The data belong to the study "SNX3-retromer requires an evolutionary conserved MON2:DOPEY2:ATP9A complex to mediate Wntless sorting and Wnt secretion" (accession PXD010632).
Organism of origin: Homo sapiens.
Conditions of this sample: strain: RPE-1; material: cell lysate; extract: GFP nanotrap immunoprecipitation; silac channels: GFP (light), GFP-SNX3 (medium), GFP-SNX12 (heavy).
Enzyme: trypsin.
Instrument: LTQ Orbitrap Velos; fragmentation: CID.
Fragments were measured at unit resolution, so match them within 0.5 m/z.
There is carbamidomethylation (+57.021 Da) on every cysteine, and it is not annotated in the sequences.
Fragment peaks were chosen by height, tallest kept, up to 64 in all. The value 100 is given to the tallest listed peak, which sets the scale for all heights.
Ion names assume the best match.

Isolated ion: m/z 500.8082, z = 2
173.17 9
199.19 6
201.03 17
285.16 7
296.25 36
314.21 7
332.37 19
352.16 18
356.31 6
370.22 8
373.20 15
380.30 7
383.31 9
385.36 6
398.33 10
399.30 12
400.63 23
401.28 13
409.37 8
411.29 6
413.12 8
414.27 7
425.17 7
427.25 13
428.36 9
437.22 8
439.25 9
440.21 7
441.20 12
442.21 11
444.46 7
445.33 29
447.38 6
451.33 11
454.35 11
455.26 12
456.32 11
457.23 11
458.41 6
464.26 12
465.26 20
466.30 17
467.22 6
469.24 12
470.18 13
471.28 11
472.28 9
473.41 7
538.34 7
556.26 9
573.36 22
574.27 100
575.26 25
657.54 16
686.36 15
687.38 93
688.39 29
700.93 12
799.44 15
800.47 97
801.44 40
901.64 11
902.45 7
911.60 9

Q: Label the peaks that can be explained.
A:
445.33 y3
574.27 y4
687.38 y5
800.47 y6
901.64 y7
451.33 y7++
201.03 b2
556.26 b5
296.25 b3-H2O
538.34 b5-H2O
173.17 a2
399.30 a4
427.25 b4 or y3-H2O
575.26 y4 13C
688.39 y5 13C
801.44 y6 13C
902.45 y7 13C

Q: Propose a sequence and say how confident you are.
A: VTILELFR(+10)
How sure: confident, 99%